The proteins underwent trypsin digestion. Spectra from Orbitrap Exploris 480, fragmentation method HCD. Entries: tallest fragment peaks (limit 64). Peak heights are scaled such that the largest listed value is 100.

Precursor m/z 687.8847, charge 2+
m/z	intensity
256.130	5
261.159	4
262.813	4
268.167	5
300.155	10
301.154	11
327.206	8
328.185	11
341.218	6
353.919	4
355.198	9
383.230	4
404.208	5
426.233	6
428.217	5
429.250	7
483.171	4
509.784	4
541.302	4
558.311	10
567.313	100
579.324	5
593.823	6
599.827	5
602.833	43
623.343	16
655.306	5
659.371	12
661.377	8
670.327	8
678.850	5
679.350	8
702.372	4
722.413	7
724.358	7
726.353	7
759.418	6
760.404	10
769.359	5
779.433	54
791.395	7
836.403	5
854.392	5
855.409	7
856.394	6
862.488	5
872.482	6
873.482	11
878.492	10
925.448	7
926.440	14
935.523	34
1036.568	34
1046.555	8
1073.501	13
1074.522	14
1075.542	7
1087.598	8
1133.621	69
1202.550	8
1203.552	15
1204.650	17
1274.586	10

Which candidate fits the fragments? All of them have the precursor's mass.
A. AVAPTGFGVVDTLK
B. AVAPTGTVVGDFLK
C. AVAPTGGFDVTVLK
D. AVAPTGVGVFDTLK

D, which is AVAPTGVGVFDTLK.

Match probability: 0.99
Peak identities: 623.343 = y5; 722.413 = y6; 779.433 = y7; 878.492 = y8; 935.523 = y9; 1036.568 = y10; 1133.621 = y11; 567.313 = y11 2+; 1204.650 = y12; 602.833 = y12 2+; 509.784 = y10-H2O 2+; 558.311 = y11-H2O 2+; 593.823 = y12-H2O 2+; 256.130 = int PTG; 268.167 = int VAP; 355.198 = int PTGV